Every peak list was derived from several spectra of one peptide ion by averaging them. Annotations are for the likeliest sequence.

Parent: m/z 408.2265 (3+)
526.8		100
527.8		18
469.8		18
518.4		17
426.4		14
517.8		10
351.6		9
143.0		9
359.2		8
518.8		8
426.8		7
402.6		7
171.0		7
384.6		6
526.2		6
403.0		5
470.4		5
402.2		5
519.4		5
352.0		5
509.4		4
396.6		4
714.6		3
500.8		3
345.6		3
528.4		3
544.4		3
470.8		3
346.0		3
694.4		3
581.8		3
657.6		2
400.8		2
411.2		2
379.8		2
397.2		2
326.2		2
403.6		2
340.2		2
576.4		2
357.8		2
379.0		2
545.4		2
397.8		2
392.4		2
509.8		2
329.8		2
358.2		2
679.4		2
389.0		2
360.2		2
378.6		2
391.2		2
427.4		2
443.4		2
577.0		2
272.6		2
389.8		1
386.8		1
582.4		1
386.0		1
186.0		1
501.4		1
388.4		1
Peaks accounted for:
143.0 a2 or b3++
340.2 b7++
351.6 y10+++
359.2 y3
360.2 y3 iso1
426.4 y8++
469.8 y9++
509.4 b5
517.8 y10-H2O++
526.8 y10++
544.4 y5
657.6 y6
714.6 y7
Peptide matches: {"AVNSHGIGKPSR": 0.99}
PTMs: none | Calculated mass: 1221.6578 Da | Cleavages seen: 7 of 11

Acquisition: In terms of species, the sample is from Danio rerio. Fragmentation | CID. Low-resolution MS/MS; allow 0.5 m/z on fragment masses.